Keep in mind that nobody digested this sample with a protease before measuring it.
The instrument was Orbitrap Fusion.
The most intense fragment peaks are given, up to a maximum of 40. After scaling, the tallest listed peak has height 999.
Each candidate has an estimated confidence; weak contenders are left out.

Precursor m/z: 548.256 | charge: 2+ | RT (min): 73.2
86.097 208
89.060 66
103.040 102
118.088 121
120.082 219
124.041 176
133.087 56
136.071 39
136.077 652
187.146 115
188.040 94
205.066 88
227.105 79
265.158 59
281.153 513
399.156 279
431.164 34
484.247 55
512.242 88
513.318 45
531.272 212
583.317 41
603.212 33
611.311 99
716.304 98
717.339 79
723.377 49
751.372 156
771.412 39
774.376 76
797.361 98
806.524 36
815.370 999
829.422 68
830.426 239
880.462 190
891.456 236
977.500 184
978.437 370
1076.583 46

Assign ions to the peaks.
118.088 y1, 281.153 y2, 891.456 y8, 205.066 b2, 431.164 b4, 603.212 b6, 716.304 b7, 815.370 b8, 978.437 b9, 751.372 b8-CH4SO, 797.361 b8-H2O, 227.105 internal PE, 399.156 internal PEGD, 512.242 internal PEGDL, 611.311 internal PEGDLV, 86.097 L/I immonium, 136.077 Y immonium

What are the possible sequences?
GM(ox)PEGDLVYV (prob. 99%)